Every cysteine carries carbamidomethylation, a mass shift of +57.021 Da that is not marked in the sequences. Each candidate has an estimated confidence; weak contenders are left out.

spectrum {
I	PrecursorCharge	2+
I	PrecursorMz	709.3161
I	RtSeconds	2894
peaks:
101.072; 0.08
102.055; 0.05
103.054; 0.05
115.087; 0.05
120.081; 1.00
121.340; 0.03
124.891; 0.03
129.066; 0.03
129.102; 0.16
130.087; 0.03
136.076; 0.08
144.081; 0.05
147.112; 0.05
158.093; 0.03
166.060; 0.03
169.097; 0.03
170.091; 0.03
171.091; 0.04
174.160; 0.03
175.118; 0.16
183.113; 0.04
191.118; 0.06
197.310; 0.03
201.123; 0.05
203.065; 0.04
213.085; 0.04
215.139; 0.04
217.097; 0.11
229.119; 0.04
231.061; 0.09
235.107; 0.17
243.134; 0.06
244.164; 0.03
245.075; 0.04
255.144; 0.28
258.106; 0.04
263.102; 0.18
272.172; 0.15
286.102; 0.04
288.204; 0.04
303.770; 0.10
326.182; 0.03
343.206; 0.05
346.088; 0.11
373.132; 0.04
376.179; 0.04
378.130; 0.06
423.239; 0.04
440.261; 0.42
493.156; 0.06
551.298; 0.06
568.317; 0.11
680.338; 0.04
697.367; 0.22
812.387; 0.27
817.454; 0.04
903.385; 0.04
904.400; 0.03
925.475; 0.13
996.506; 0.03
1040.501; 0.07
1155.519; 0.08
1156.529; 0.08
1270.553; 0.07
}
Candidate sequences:
  FDDDLDEQPAPR, almost certain
Formula: C60H88N16O24 | Calculated mass: 1416.6157 Da | Share of listed intensity explained: 75% | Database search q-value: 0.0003 | From protein: GH11711p (CG17093, Q9VKT1) | Precursor neutral mass: 1416.618 Da
Fragment assignments: 101.072 immonium Q, 102.055 immonium E, 120.081 immonium F, 158.093 y1-NH3, 169.097 int(PA), 175.118 y1, 201.123 int(DL-CO), 203.065 int(DD-CO), 229.119 int(DL), 231.061 int(DD), 235.107 a2, 245.075 int(DE), 255.144 y2-NH3, 258.106 int(EQ), 263.102 b2, 272.172 y2, 326.182 y3-NH3, 343.206 y3, 346.088 int(DDD), 373.132 int(DEQ), 378.130 b3, 423.239 y4-NH3, 440.261 y4, 493.156 b4, 551.298 y5-NH3, 568.317 y5, 680.338 y6-NH3, 697.367 y6, 812.387 y7, 925.475 y8, 1040.501 y9, 1155.519 y10, 1156.529 y10+i, 1270.553 y11

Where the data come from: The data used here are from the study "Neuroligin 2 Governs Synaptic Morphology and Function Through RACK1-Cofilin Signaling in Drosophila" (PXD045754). Sampled organism(s): Drosophila melanogaster. Recorded for this sample: extract: affinity pull-down. The sample was digested using trypsin. Mass spectrometer Q Exactive, fragmentation HCD.